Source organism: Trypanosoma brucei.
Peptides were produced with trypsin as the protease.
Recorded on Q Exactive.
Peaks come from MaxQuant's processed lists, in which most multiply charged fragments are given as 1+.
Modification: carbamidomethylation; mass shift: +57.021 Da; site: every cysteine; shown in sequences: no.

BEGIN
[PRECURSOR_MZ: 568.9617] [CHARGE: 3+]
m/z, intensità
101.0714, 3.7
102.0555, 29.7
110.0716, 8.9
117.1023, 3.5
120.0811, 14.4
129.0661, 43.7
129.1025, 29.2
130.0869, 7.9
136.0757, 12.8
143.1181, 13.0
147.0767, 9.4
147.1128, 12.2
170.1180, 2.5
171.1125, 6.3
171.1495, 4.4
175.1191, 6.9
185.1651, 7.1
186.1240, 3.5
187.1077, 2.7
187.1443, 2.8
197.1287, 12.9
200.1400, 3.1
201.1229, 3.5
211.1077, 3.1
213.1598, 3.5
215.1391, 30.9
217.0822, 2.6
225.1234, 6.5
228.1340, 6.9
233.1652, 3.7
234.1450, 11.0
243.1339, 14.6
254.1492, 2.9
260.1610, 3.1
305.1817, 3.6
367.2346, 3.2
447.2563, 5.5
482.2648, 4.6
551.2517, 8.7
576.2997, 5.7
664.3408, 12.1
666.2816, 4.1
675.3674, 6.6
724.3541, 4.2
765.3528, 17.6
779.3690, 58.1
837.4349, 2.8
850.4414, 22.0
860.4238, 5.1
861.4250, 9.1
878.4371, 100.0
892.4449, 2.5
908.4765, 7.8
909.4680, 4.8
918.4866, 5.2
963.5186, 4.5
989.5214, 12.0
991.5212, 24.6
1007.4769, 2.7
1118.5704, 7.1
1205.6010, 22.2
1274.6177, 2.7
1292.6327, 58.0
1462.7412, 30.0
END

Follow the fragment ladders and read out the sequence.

The neutral mass is 1703.863 Da for the 3+ precursor at m/z 568.9617.

Start at 19.018 (water plus a proton) and follow the y series from the C-terminus:
y1 147.1128: +128.0950 = K
y2 234.1450: +87.0322 = S
y3 305.1817: +71.0367 = A
y5 447.2563: +142.0746 = perhaps A + A
y6 576.2997: +129.0434 = E
y7 675.3674: +99.0677 = V
y9 918.4866: +243.1192 = perhaps D + K, or G + W, or R + S (order unknown)
y10 989.5214: +71.0348 = A
y11 1118.5704: +129.0490 = E
y12 1205.6010: +87.0306 = S
y13 1292.6327: +87.0317 = S
y15 1462.7412: +170.1085 = perhaps A + V, or G + L/I (order unknown)
From the end of the y ladder to the whole peptide (MH+): 242.13 = perhaps E + L/I, or K + N (order unknown)

Putting the steps together: <gap 242.13><gap 170.1085>SSEA<gap 243.1192>VE<gap 142.0746>ASK. This is not a full sequence.

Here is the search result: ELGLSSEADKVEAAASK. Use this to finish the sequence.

EL weighs 242.127, for the gap of 242.13.
GL weighs 170.106, for the gap of 170.1085.
DK weighs 243.122, for the gap of 243.1192.
AA weighs 142.074, for the gap of 142.0746.
The whole peptide comes to 1703.858 Da, against 1703.863 measured.

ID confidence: almost certain
Fragment annotation: y1 (147.11), y2 (234.15), y3 (305.18), y5 (447.26), y6 (576.30), y7 (675.37), y9 (918.49), y10 (989.52), y11 (1118.57), y12 (1205.60), y13 (1292.63), y15 (1462.74), b2 (243.13), y1-H2O (129.10), y1-NH3 (130.09), y13-H2O (1274.62), b2-H2O (225.12), b5-H2O (482.26), a1 (102.06), a2 (215.14)